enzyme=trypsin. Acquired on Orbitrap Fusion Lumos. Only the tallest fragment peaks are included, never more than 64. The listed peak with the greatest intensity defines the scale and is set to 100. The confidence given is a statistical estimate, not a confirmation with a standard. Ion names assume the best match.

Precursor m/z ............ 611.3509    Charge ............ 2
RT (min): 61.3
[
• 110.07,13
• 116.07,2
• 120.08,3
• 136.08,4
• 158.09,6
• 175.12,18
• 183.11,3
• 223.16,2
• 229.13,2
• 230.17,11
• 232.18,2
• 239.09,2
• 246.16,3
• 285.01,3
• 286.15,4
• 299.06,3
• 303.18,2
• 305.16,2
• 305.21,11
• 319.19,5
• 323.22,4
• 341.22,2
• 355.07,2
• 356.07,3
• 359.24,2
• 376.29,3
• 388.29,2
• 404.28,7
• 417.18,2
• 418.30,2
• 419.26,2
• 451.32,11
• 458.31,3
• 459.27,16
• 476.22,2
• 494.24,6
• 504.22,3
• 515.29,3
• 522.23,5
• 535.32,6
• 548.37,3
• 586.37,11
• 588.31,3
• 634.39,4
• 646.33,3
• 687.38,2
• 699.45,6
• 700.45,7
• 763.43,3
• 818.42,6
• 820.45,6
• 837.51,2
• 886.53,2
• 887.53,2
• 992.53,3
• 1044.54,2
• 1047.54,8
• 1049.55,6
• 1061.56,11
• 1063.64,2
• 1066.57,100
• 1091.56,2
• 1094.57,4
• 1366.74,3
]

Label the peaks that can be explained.
y1 at 175.12, y5 at 459.27, cleaved tag at 305.21, b1 at 404.28, b5 at 820.45, b2 at 535.32, y1-NH3 at 158.09, y8 at 818.42, b3 at 634.39, y3-NH3 at 286.15, a1 at 376.29, y6 at 588.31, b4 at 763.43, y2 at 246.16, y2-NH3 at 229.13, y3 at 303.18, int MVEG at 417.18, y7 at 687.38

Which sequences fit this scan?
(tmtpro)-VMVEGVGAR
Est. probability: 99%

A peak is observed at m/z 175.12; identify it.
What appears at m/z 175.12 is y1, namely the last residue (R), charge 1+.